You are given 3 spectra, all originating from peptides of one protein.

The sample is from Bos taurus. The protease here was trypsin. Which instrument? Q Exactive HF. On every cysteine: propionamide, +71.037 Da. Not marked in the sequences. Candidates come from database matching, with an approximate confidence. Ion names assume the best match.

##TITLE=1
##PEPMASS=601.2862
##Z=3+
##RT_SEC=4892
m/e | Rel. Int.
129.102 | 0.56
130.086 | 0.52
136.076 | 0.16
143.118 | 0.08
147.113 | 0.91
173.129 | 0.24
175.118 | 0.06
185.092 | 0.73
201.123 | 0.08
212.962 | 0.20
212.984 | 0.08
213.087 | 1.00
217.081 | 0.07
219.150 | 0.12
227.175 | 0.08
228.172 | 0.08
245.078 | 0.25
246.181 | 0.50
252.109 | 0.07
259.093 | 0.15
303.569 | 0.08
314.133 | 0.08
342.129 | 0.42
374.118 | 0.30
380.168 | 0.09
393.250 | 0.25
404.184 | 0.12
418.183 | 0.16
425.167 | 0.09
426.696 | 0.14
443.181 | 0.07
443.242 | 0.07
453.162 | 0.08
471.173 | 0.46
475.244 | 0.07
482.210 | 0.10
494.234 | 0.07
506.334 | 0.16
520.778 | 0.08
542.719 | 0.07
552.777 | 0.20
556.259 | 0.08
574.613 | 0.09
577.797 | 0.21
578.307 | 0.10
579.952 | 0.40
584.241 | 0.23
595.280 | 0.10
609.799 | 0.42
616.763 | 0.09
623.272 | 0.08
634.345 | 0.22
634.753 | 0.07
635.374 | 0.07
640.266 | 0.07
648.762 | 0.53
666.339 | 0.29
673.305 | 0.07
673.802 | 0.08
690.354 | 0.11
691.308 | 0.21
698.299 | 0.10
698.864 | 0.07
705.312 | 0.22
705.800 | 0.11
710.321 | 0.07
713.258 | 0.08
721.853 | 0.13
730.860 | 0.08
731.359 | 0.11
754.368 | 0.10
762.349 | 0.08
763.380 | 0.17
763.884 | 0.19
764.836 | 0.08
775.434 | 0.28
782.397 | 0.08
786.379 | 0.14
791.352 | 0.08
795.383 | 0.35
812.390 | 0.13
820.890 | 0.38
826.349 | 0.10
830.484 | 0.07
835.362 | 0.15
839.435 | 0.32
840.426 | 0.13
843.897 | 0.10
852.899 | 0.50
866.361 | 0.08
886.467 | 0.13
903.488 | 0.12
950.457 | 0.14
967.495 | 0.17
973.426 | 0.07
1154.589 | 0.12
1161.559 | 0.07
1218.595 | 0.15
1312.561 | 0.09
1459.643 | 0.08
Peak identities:
147.113,y1
246.181,y2
393.250,y3
506.334,y4
635.374,y5
839.435,y7
967.495,y8
552.777,y9 2+
1218.595,y11
609.799,y11 2+
666.339,y12 2+
730.860,y13 2+
795.383,y14 2+
852.899,y15 2+
213.087,b2
342.129,b3
471.173,b4
698.299,b7
835.362,b8
418.183,b8 2+
482.210,b9 2+
584.241,b11 2+
648.762,b12 2+
705.312,b13 2+
129.102,y1-H2O
130.086,y1-NH3
228.172,y2-H2O
775.434,y7-CH4SO
903.488,y8-CH4SO
950.457,y8-NH3
475.244,y8-H2O 2+
520.778,y9-CH4SO 2+
1154.589,y11-CH4SO
634.345,y12-CH4SO 2+
698.864,y13-CH4SO 2+
721.853,y13-H2O 2+
786.379,y14-H2O 2+
843.897,y15-H2O 2+
453.162,b4-H2O
623.272,b6-H2O
185.092,a2
314.133,a3
443.181,a4
579.952,prec-CH4SO 3+
595.280,prec-H2O 3+
217.081,int(DE-CO)
245.078,int(DE)
252.109,int(GGH)
259.093,int(EE)
374.118,int(DEE)
380.168,int(GGHQ)
731.359,y13 2+ iso1
Proposed peptides:
  PDEEIGGHQGM[+15.9949]ELFVK - 99%

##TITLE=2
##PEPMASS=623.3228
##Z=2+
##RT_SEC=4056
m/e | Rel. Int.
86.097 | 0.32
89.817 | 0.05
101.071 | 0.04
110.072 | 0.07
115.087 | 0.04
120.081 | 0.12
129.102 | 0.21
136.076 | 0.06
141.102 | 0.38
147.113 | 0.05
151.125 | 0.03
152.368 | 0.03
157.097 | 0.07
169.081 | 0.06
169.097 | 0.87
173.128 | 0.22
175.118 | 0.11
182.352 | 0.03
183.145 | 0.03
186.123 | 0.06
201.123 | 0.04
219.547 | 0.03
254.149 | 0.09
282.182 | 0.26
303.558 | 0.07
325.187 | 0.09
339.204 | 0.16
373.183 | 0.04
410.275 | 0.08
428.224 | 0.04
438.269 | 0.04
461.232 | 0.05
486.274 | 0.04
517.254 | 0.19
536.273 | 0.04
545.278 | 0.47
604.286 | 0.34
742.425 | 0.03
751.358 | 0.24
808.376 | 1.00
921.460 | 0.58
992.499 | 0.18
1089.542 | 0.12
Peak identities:
175.118,y1
517.254,y4
604.286,y5
751.358,y6
808.376,y7
921.460,y8
461.232,y8 2+
992.499,y9
1089.542,y10
545.278,y10 2+
157.097,b2
254.149,b3
325.187,b4
438.269,b5
536.273,y10-H2O 2+
129.102,a2
410.275,a5
141.102,int(PA-CO)
169.097,int(PA)
282.182,int(PAL)
339.204,int(PALG)
486.274,int(PALGF)
86.097,L/I immonium
120.081,F immonium
Proposed peptides:
  GVPALGFSPMNR - 99%

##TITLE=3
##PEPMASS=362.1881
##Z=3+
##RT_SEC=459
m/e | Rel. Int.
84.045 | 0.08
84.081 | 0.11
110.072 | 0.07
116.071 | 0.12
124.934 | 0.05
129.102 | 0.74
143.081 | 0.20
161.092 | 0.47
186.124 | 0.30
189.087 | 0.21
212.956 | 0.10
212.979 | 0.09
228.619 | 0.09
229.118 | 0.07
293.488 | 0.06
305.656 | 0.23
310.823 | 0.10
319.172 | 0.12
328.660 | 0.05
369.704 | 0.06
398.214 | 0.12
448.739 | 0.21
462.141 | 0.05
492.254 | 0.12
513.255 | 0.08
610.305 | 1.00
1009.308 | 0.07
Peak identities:
319.172,y3
228.619,y4 2+
513.255,y5
610.305,y6
305.656,y6 2+
369.704,y7 2+
398.214,y8 2+
448.739,y9 2+
492.254,y10 2+
189.087,b2
161.092,a2
186.124,int(GK)
84.081,K-NH3 immonium
110.072,H immonium
Proposed peptides:
  TSTGKPGHGSR - 99%

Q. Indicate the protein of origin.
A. N-acyl-aliphatic-L-amino acid amidohydrolase (ACY1, F1MR63).

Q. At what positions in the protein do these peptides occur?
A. PDEEIGGHQGMELFVK (162-177), TSTGKPGHGSR (216-226), GVPALGFSPMNR (373-384).

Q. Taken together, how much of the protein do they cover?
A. A total of 39 of 425 residues (9%).